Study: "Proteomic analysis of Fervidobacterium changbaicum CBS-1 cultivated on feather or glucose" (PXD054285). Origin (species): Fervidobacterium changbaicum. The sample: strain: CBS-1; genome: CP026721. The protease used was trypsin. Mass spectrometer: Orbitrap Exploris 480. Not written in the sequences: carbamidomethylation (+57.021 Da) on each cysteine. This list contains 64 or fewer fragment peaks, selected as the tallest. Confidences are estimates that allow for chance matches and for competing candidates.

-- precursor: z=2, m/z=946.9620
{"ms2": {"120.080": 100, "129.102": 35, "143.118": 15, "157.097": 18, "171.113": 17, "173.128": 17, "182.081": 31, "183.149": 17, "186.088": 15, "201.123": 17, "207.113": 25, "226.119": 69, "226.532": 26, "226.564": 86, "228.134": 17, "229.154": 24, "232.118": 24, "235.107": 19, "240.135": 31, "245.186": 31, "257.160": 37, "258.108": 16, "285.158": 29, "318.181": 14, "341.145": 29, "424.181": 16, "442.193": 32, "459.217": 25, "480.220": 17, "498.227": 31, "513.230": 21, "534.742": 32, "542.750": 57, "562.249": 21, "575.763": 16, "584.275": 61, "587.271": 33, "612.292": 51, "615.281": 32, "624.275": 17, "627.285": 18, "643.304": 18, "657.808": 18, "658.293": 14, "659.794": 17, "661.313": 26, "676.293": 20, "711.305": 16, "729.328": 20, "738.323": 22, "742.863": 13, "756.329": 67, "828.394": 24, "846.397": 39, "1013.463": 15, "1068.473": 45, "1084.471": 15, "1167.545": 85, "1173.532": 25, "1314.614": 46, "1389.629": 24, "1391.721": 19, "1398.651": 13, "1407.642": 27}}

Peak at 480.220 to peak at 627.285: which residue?
A difference of 147.065 is observed; it matches phenylalanine (F), residue mass 147.068.

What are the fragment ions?
182.081 y1+, 480.220 b4+, 627.285 b5+, 756.329 b6+, 1068.473 b9+, 534.742 b9++, 1167.545 b10+, 584.275 b10++, 1314.614 b11+, 657.808 b11++, 742.863 b13++, 738.323 b6-H2O+, 575.763 b10-NH3++, 186.088 internal-GAG, 228.134 internal-AGV, 285.158 internal-GAGV, 318.181 internal-FLG, 442.193 internal-EPTN, 120.080 immonium F

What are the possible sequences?
ENVHFEPTNVFLGAGVY
Probability correct: 99%